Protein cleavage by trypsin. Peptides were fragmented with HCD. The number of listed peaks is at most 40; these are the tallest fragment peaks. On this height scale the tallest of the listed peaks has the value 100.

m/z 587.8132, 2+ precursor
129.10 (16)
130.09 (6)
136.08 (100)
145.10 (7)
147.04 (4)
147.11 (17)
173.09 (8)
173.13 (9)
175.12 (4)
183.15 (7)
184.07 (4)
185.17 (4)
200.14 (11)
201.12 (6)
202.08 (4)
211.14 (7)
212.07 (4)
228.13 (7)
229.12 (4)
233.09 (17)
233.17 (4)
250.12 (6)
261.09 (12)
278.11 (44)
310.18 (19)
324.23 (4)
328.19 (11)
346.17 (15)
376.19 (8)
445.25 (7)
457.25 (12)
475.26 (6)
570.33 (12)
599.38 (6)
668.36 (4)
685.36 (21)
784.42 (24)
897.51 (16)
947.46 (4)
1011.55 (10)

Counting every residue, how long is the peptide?
Its length is 9 residues.

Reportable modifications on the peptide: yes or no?
No, there is none to report.

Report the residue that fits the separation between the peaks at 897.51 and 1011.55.
Difference 114.04, in line with asparagine (N) (residue mass 114.04).

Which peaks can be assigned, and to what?
* 147.11 = y1 +K
* 310.18 = y2 +Y
* 457.25 = y3 +F
* 570.33 = y4 +L
* 685.36 = y5 +D
* 784.42 = y6 +V
* 897.51 = y7 +I
* 1011.55 = y8 +N
* 278.11 = b2 +YN
* 129.10 = y1-H2O
* 130.09 = y1-NH3
* 261.09 = b2-NH3
* 250.12 = a2
* 200.14 = NI-CO internal
* 201.12 = DL-CO internal
* 228.13 = NI internal
* 229.12 = DL internal
* 328.19 = IVD internal
* 376.19 = DLF internal
* 475.26 = VDLF internal
* 136.08 = immonium Y

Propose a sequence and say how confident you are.
YNIVDLFYK
Confidence in the match: 99%

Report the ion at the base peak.
m/z 136.08 is due to immonium Y, that is, the immonium ion of tyrosine.

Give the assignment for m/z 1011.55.
The annotation at m/z 1011.55 is y8, which stands for the last 8 residues (NIVDLFYK), charge 1+.

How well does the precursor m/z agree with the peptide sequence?
Error +4.1 ppm vs. calculated m/z 587.8108.

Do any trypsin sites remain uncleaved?
None.